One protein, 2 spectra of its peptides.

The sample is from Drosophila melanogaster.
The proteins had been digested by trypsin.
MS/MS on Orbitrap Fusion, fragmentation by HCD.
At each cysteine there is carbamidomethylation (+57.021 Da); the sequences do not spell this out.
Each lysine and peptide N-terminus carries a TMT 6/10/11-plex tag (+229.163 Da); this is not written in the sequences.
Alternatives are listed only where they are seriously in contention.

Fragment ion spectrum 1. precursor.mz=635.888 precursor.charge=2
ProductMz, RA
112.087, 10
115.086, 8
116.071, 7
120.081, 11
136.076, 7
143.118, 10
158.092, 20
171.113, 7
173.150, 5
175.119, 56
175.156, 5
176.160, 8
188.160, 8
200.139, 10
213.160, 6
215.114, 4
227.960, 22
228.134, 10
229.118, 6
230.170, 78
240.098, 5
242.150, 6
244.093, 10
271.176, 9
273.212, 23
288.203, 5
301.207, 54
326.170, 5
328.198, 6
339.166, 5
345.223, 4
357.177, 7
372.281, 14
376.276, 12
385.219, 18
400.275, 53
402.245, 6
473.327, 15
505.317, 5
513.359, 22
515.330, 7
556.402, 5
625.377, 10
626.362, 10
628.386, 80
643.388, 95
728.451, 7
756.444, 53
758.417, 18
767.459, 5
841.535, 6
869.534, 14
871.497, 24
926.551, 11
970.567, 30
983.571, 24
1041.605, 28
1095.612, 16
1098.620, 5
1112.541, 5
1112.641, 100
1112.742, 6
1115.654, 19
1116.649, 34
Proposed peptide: AVIDQLGGLR, 99%
Interpreted peaks: y6 at 643.388 | b4 at 628.386 | whole tag at 230.170 | y1 at 175.119 | b1 at 301.207 | b5 at 756.444 | b2 at 400.275 | y9 at 970.567 | y8 at 871.497 | b8 at 983.571 | a1 at 273.212 | b3 at 513.359 | y1-NH3 at 158.092 | y7 at 758.417 | y4-NH3 at 385.219 | a2 at 372.281 | b6 at 869.534 | b7 at 926.551 | DQ internal at 244.093 | Imm-R-NH3 at 112.087 | LGG internal at 228.134 | LG-CO internal at 143.118 | y6-NH3 at 626.362 | y2-NH3 at 271.176 | IDQ internal at 357.177 | a5 at 728.451 | LG internal at 171.113 | y5 at 515.330 | y4 at 402.245 | VI internal at 213.160 | y3-NH3 at 328.198 | ID internal at 229.118 | QL internal at 242.150 | a6 at 841.535 | y2 at 288.203 | y3 at 345.223

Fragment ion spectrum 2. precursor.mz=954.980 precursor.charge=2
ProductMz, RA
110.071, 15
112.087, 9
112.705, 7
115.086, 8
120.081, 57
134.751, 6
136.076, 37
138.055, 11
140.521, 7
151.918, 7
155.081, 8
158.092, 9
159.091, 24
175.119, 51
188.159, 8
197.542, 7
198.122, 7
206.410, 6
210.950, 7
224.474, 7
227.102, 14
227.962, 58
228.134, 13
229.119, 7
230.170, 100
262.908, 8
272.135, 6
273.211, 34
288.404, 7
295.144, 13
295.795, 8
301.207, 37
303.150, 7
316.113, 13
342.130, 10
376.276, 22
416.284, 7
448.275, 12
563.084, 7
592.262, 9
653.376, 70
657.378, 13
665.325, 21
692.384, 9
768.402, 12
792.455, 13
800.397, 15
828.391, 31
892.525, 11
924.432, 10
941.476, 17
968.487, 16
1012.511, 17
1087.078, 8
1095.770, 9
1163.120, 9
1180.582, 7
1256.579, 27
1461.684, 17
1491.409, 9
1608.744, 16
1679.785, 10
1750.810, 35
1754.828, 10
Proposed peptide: AFGCYLAEDFFIAR, 99%
Interpreted peaks: whole tag at 230.170 | y5 at 653.376 | Imm-F at 120.081 | y1 at 175.119 | b1 at 301.207 | Imm-Y at 136.076 | a1 at 273.211 | b5 at 828.391 | b9 at 1256.579 | b4 at 665.325 | b7 at 1012.511 | b6 at 941.476 | y12 at 1461.684 | y13 at 1608.744 | y8 at 968.487 | a5 at 800.397 | FF internal at 295.144 | AED internal at 316.113 | y6 at 768.402 | b2 at 448.275 | Imm-R-NH3 at 112.087 | y1-NH3 at 158.092

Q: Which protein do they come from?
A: ceramide glucosyltransferase (GlcT, Q9W297).

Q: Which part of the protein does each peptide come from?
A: AVIDQLGGLR (219-228), AFGCYLAEDFFIAR (229-242).

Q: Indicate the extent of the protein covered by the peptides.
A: 5% of the sequence (24 out of 440 residues).